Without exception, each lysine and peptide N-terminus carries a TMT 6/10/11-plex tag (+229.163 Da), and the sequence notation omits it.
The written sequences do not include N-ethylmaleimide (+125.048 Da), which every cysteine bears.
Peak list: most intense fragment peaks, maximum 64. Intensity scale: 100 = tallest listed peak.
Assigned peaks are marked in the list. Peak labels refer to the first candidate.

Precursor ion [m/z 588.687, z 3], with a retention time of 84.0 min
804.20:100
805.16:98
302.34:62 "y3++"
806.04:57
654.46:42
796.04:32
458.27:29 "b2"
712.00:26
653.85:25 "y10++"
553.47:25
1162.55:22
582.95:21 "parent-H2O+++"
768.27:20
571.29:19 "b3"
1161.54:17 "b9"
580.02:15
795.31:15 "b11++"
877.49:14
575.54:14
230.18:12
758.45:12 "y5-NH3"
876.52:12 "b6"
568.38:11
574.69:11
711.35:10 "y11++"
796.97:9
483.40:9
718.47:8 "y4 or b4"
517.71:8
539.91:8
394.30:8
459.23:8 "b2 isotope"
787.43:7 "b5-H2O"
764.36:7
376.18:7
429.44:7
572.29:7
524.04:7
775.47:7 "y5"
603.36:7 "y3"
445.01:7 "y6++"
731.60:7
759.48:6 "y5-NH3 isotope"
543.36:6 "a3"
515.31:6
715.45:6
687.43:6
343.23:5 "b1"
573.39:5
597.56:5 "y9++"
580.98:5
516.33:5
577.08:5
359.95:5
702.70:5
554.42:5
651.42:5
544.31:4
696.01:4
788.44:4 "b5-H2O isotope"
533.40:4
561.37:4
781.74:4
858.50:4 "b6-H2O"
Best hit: LDLFSALGDAKR 0.99
Chemical formula: C74[13C]8H136N18[15N]2O22
Calculated mass: 1763.0347 Da
Matched intensity: 31%
Backbone bonds with an ion: 7 of 11
Protein: Macoilin (Maco1, Q7TQE6)
Residues: 580-591
Protein's organism: Mus musculus

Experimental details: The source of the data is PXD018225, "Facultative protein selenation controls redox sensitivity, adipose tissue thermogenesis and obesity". Sampled organism(s): Mus musculus. The digest was prepared with trypsin. Instrument: LTQ Orbitrap Velos (fragmentation by CID). MS2 resolution: low (0.5 m/z tolerance).